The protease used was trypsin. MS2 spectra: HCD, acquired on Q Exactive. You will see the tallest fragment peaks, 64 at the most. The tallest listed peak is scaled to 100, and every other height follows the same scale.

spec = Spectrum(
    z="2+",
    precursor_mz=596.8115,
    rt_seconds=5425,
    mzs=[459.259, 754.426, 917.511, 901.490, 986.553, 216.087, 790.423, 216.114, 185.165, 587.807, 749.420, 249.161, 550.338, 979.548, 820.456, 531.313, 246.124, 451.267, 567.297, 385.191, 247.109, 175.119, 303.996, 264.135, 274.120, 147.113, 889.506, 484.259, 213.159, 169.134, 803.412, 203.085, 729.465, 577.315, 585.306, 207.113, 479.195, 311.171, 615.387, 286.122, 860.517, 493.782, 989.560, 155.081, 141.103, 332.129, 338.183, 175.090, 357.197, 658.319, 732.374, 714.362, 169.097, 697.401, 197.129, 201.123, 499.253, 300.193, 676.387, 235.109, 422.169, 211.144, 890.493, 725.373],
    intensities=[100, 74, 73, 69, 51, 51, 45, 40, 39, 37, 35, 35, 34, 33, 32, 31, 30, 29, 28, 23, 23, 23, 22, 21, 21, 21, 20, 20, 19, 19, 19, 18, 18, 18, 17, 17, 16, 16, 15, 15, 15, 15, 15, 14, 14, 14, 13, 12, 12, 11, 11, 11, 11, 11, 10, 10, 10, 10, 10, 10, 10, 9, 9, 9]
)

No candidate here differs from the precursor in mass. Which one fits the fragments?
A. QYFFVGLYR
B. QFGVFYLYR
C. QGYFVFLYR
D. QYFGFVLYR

D, namely QYFGFVLYR.

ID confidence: almost certain
Peak labels: y1 175.12; a2 264.14; b2-H2O 274.12; y2 338.18; b3-NH3 422.17; y3 451.27; b4-NH3 479.20; y4 550.34; parent-H2O++ 587.81; y5 697.40; y6 754.43; y7 901.49